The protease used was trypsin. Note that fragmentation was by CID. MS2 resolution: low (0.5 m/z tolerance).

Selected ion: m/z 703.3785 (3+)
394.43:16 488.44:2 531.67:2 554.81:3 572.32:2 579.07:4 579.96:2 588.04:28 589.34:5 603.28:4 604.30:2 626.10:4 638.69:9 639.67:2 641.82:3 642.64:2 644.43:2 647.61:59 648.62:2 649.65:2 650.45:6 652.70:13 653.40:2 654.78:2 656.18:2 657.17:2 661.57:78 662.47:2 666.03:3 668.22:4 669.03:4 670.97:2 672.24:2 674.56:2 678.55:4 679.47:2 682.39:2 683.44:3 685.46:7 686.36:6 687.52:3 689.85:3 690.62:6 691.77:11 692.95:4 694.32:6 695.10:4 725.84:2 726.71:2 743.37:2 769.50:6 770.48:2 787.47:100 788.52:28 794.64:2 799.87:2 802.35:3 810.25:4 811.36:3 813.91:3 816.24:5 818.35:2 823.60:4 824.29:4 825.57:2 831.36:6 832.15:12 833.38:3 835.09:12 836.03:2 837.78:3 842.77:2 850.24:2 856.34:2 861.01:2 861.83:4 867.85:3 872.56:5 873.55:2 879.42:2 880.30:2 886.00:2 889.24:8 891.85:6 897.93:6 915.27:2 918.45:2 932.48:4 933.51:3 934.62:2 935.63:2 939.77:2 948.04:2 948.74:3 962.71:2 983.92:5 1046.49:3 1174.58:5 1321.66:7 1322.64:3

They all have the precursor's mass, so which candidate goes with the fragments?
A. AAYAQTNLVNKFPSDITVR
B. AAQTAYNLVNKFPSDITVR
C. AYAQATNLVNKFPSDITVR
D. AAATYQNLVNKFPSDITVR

Option: D; peptide: AAATYQNLVNKFPSDITVR. Count the b and y ions that match: 21 for A, 20 for B, 21 for C and 23 for D.

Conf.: 0.99
Assigned peaks: y7^2 = 394.43, y4 = 488.44, b11^2 = 588.04, y5 = 603.28, y5 13C = 604.30, y11^2 = 638.69, b12-18^2 = 652.70, b12^2 = 661.57, y7 = 787.47, y7 13C = 788.52, b9 = 932.48, b10 = 1046.49, b11 = 1174.58, b12 = 1321.66, b12 13C = 1322.64